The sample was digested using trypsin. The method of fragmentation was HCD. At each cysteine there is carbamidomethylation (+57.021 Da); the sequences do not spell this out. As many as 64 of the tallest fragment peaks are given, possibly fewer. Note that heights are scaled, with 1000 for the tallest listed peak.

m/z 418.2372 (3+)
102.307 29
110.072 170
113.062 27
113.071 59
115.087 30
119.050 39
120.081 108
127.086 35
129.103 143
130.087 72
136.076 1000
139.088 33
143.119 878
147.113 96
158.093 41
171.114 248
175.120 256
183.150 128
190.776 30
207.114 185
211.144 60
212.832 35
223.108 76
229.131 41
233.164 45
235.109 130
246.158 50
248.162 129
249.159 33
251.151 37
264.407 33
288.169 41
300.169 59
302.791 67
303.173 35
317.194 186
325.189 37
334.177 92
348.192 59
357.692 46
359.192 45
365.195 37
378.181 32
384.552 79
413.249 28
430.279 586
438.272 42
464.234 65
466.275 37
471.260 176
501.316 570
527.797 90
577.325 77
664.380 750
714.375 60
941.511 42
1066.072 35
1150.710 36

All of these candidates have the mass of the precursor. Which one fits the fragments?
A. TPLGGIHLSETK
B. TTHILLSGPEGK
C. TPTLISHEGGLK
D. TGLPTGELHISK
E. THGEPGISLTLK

TPLGGIHLSETK, option A. b and y ions matched: 9 for A, 1 for B, 2 for C, 1 for D and 1 for E.

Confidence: very high, 99%
Peak identities:
imm. H	110.072
y1-18	129.103
y1-17	130.087
y1	147.113
a2	171.114
y2	248.162
y6^2	357.692
y3-18	359.192
y11^3	384.552
y4	464.234
y9^2	471.260
y10^2	527.797
y5	577.325
y6	714.375
y9	941.511
Probable second peptide in the scan: GIYALAAR (2+), giving y1 175.120, y2 246.158, y3 317.194, b3 334.177, y4 430.279, y5 501.316, y6 664.380